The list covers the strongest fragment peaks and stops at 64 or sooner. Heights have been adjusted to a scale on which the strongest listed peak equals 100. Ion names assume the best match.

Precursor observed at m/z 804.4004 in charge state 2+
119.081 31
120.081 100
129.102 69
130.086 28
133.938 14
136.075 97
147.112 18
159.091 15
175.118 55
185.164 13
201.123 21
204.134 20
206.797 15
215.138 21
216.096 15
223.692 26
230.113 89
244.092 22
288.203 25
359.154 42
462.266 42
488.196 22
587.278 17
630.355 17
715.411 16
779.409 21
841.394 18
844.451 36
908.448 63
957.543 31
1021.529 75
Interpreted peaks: 230.11: b2 | 1021.53: y9 | 908.45: y8 | 175.12: y1 | 359.15: b3 | 462.27: y4 | 844.45: y8-CH4SO | 288.20: y2 | 488.20: b4 | 201.12: internal SI | 779.41: y7 | 715.41: y7-CH4SO
Best hit: TQEEVIEM(ox)AVSSIR (99%)
Modifications: oxidation on M8
Chemical formula: C66H114N18O26S
Calculated monoisotopic mass: 1606.7872 Da
Share of listed intensity explained: 46%
Backbone bonds with an ion: 9 of 13
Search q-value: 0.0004

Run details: Organism(s): Arabidopsis thaliana. Sample conditions: material: seedlings; time: 14 days; extract: anti-GFP co-immunoprecipitate. Enzyme: trypsin. The measurements were made on Q Exactive. Where isotope peaks gave a fragment's charge, it was converted to its singly charged m/z.